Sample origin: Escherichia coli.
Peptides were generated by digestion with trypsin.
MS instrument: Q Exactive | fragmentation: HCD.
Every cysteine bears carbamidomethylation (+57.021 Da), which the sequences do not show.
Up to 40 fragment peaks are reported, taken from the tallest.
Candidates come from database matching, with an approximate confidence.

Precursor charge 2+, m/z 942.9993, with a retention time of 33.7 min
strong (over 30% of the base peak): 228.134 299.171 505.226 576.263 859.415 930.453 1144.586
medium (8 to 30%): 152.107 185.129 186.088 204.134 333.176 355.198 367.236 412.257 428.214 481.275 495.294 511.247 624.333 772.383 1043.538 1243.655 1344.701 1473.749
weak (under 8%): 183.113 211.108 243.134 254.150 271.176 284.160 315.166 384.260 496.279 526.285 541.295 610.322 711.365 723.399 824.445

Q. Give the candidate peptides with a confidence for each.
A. INALETVTIASK(cr)AGDEGK (99%)

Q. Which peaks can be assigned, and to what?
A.
mz,ion
185.13,AL internal
186.09,NA internal
204.13,y2
211.11,b2-17
228.13,b2
243.13,LE internal
271.18,a3
284.16,SK(cr) internal
299.17,b3
315.17,y3-18
333.18,y3
355.20,ASK(cr) internal
384.26,a4
412.26,b4
428.21,NALE internal
505.23,y5
541.30,b5
576.26,y6
624.33,b6-18
723.40,b7-18
772.38,y7
824.45,b8-18
859.42,y8
930.45,y9
1043.54,y10
1144.59,y11
1243.66,y12
1344.70,y13
1473.75,y14

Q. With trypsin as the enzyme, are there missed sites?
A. Zero missed sites.

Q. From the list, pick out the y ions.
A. y2, y3, y5, y6, y7, y8, y9, y10, y11, y12, y13 and y14.